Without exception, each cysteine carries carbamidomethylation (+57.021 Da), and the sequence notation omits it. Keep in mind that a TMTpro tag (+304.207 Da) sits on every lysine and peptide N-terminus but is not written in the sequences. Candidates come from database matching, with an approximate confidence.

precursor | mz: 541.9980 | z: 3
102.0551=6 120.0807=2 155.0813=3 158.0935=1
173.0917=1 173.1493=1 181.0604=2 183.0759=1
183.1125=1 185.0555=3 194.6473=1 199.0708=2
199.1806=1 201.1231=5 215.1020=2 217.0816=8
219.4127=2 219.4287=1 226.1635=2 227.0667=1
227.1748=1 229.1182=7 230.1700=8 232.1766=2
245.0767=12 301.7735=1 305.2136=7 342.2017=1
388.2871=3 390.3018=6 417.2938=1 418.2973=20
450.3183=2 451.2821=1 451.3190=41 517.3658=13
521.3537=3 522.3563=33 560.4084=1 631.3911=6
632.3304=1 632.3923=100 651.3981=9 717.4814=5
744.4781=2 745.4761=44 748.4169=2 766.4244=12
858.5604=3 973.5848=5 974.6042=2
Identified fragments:
632.3923: b3
745.4761: b4
451.3190: y1
522.3563: y2
418.2973: b1
517.3658: b2
766.4244: y4
245.0767: internal-DE
651.3981: y3
217.0816: internal-DE-CO
229.1182: internal-DL
305.2136: intact tag
102.0551: imm E
390.3018: a1
717.4814: a4
973.5848: b6
201.1231: internal-DL-CO
858.5604: b5
215.1020: internal-VD
226.1635: y1^2
748.4169: y4-H2O
227.1748: internal-LL
342.2017: internal-DLL
199.1806: internal-LL-CO
227.0667: internal-DE-H2O
Top candidate: LVDLLDEAK
ID confidence: 0.99
PTMs: only the fixed ones
Bonds covered: 8 of 8

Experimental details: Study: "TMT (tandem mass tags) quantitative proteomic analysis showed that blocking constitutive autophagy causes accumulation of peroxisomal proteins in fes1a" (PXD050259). Derived from Arabidopsis thaliana. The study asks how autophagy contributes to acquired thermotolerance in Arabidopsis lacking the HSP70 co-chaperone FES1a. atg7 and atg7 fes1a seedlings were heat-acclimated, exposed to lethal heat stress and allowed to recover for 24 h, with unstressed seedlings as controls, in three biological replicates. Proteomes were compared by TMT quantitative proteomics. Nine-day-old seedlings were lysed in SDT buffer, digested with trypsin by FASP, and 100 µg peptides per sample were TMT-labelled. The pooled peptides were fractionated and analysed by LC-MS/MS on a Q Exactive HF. Recorded for this sample: material: seedlings; medium: MS solid medium. Peptides were generated by digestion with trypsin. Run on Q Exactive HF, fragmented with HCD.